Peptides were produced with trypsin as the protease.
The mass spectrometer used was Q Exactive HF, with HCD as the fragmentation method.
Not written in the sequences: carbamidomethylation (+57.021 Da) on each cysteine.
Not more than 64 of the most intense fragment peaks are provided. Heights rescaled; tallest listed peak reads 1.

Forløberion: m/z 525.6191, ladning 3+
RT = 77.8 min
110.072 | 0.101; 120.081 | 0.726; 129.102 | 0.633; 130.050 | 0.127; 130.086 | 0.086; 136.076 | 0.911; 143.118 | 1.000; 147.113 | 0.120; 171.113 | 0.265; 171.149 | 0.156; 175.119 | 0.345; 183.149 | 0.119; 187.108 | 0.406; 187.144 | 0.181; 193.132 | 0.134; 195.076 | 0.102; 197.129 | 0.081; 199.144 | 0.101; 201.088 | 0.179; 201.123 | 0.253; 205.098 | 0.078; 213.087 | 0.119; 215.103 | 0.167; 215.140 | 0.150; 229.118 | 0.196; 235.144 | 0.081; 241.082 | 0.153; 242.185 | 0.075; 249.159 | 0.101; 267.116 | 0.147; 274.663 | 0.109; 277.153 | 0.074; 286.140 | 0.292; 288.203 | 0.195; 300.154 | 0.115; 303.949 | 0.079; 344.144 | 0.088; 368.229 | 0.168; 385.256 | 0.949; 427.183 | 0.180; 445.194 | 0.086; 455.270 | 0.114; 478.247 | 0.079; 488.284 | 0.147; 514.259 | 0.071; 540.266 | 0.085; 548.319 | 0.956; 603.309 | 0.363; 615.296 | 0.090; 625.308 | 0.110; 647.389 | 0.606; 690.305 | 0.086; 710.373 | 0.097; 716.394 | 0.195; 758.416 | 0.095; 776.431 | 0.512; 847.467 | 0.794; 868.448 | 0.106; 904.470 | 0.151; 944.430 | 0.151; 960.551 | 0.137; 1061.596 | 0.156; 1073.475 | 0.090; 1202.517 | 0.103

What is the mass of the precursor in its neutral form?
That works out to 1573.835 Da: (m/z − 1.00728) × 3.

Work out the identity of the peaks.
[(175.119, "y1+"), (288.203, "y2+"), (385.256, "y3+"), (193.132, "y3++"), (548.319, "y4+"), (274.663, "y4++"), (647.389, "y5+"), (776.431, "y6+"), (847.467, "y7+"), (960.551, "y8+"), (1061.596, "y9+"), (171.113, "b2+"), (286.140, "b3+"), (615.296, "b6+"), (368.229, "y3-NH3+"), (758.416, "y6-H2O+"), (710.373, "b7-H2O+"), (143.118, "a2+"), (187.108, "int(DV-CO)"), (187.144, "int(TI-CO)"), (197.129, "int(TI-H2O)"), (201.088, "int(AE)"), (201.123, "int(ID-CO)"), (215.103, "int(DV)"), (215.140, "int(TI)"), (229.118, "int(ID)"), (300.154, "int(AEV)"), (344.144, "int(DVE)"), (445.194, "int(DVET)"), (136.076, "imm(Y)")]

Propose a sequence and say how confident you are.
GIDVETIAEVYPIR
Probability: 99%
Probably mixed in: VVESMQSTLDAEIR (3+, m/z 526.60): b2+ 199.144, y4+ 488.284, y5+ 603.309, y6+ 716.394, y8+ 904.470